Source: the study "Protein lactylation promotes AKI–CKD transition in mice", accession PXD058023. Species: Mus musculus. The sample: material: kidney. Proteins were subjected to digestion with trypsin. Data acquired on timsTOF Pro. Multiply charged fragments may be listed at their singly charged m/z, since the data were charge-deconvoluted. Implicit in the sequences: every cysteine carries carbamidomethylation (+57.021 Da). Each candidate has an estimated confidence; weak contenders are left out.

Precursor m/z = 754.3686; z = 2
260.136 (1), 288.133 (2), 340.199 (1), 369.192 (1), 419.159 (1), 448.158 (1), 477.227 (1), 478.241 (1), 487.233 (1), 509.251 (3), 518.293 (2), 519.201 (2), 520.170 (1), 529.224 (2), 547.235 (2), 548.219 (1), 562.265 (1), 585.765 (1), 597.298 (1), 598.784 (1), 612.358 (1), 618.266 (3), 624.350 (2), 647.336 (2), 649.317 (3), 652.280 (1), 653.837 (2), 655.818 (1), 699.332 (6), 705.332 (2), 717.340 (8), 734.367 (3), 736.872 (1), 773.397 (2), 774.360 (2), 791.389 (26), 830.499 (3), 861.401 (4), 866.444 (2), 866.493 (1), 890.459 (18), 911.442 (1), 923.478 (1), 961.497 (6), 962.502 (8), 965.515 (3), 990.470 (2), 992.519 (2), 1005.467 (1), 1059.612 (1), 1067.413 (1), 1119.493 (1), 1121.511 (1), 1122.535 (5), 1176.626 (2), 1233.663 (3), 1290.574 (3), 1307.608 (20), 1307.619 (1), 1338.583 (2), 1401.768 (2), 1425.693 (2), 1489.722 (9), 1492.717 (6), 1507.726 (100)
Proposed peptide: VTWCAVGSEEK(hib)R
Confidence: 0.90
PTMs: hydroxyisobutyrylation on K11
Elemental formula: C64H102N18O22S
Theoretical neutral mass: 1506.7137 Da
Mass error: +5.9 ppm
Matched intensity: 70%
Cleavages seen: 9 of 11
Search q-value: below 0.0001
Source protein: Lactotransferrin (Ltf, P08071)
Annotated peaks: prec (1507.726), y6 (791.389), y10 (1307.608), y7 (890.459), b6 (717.340), y8 (961.497), b6-H2O (699.332), b8 (861.401), b5 (618.266), y5 (734.367), y10-NH3 (1290.574), b7 (774.360), b4-H2O (529.224), y4 (647.336), b4 (547.235), y3 (518.293), int. TWCA (519.201), b10 (1119.493), y9 (1121.511), b3-H2O (369.192)